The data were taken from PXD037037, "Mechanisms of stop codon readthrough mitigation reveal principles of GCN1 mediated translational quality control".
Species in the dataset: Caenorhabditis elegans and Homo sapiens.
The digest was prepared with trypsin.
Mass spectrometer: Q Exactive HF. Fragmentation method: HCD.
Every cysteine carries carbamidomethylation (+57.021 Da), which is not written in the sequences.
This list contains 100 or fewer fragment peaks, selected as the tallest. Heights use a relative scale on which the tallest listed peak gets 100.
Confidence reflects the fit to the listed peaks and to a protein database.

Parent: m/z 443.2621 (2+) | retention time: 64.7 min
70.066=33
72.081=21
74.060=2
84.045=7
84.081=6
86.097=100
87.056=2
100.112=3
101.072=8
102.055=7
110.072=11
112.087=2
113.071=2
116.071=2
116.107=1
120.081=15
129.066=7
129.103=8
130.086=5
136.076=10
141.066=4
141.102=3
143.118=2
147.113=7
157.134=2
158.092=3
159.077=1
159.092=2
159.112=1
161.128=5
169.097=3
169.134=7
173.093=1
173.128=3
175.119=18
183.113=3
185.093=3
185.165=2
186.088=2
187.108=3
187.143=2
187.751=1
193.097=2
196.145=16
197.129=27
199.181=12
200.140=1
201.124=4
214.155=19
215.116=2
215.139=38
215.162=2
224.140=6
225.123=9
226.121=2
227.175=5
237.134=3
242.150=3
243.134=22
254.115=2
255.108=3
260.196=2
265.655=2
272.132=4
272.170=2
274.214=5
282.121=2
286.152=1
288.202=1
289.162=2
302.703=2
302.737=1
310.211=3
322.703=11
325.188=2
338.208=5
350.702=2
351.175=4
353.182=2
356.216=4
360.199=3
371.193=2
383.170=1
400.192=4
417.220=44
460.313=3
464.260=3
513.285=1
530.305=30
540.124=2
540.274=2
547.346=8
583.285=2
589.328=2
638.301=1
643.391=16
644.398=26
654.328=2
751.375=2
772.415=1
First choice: ELLLGANR
Confidence: firm
Theoretical neutral mass: 884.5080 Da
Mass error: +1.9 ppm
Bond coverage: 6 of 7
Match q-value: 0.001
Species: Caenorhabditis elegans
Precursor neutral mass: 884.510 Da
Explained peaks: 84.045 is imm E-18; 86.097 is imm L/I; 87.056 is imm N; 101.072 is internal GA-28; 102.055 is a1; 112.087 is imm R-17; 129.066 is internal GA; 158.092 is y1-17; 175.119 is y1; 186.088 is internal AN; 199.181 is internal LL-28; 215.139 is a2; 225.123 is b2-18; 227.175 is internal LL; 242.150 is internal LGA; 243.134 is b2; 265.655 is y5(2+); 272.132 is y2-17; 289.162 is y2; 338.208 is b3-18; 356.216 is b3; 360.199 is y3; 400.192 is y4-17; 417.220 is y4; 530.305 is y5; 643.391 is y6